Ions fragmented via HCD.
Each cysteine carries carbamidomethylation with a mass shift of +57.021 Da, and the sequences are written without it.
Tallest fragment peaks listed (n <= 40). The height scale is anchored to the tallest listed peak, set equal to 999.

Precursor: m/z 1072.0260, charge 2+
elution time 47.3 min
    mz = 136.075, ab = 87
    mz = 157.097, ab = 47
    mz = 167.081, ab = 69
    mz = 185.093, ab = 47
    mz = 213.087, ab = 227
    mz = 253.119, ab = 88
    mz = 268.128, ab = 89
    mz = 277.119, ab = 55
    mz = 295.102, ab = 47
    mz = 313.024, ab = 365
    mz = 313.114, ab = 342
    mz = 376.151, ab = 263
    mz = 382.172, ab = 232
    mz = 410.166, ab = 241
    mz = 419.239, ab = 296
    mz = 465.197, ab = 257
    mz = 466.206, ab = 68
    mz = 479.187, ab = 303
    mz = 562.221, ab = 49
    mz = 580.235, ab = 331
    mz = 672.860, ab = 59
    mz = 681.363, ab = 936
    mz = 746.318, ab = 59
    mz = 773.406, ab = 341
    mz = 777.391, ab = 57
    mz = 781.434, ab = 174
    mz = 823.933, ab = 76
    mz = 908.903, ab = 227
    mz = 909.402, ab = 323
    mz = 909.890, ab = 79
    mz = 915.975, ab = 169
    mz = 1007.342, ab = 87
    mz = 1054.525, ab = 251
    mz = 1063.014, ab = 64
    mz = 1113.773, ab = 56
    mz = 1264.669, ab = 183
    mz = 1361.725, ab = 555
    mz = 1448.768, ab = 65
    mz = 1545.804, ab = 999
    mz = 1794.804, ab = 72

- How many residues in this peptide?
  Number of residues: 20.

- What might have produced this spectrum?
    [Gln->pyro-Glu]-QSNPSTPSPPLSADSFKPFR (confidence 99%)

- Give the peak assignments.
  {"PS-CO internal": 157.097, "PS-H2O internal": 167.081, "PS internal": 185.093, "b(3)-H2O": 295.102, "b(3)": 313.114, "a(4)": 382.172, "b(4)": 410.166, "y(3)": 419.239, "b(5)-H2O": 479.187, "b(6)-H2O": 580.235, "y(12)++": 681.363, "y(14)++": 773.406, "y(6)": 781.434, "y(15)++": 823.933, "y(17)++": 915.975, "y(9)": 1054.525, "precursor-H2O++": 1063.014, "y(11)": 1264.669, "y(12)": 1361.725, "y(13)": 1448.768, "y(14)": 1545.804}

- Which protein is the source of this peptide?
  Zinc finger protein 704 (ZNF704, Q6ZNC4), residues 139 to 158.

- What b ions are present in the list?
  b3 and b4.